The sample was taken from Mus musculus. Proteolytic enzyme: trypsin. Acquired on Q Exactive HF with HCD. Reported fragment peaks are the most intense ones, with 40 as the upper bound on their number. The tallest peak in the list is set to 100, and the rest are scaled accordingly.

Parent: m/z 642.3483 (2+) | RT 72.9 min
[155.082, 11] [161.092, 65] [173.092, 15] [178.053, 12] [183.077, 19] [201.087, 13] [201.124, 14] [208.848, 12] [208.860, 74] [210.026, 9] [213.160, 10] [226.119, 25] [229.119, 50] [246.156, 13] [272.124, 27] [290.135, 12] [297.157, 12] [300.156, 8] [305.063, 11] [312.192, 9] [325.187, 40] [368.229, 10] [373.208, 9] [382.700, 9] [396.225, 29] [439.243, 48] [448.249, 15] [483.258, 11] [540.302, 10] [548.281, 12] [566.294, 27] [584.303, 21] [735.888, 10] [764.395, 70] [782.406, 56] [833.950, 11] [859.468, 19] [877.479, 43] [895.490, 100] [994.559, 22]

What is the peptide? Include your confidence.
APQVSTPTLVEAA
Assignment confidence: almost certain
Other possibilities: none in contention

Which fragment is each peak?
| m/z | ion |
|---|---|
| 161.09 | y2 |
| 173.09 | int(EA-CO) |
| 183.08 | int(EA-H2O) |
| 201.09 | int(EA) |
| 201.12 | int(VE-CO) |
| 213.16 | int(LV) |
| 226.12 | int(PQ) |
| 229.12 | int(VE) |
| 272.12 | y3-H2O |
| 290.14 | y3 |
| 297.16 | b3 |
| 300.16 | int(TPT) |
| 312.19 | int(PTL) |
| 325.19 | int(PQV) |
| 368.23 | a4 |
| 396.23 | b4 |
| 483.26 | b5 |
| 540.30 | int(PTLVE) |
| 566.29 | b6-H2O |
| 584.30 | b6 |
| 764.40 | b8-H2O |
| 782.41 | b8 |
| 877.48 | b9-H2O |
| 895.49 | b9 |
| 994.56 | b10 |

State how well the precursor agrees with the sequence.
Theoretical m/z 642.3457; mass error +4.0 ppm.

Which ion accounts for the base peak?
Identity of m/z 895.490: b9 - the first 9 residues (APQVSTPTL), charge 1+.

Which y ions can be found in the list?
y2 and y3.

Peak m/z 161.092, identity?
m/z 161.092 represents y2, namely the last 2 residues (AA), charge 1+.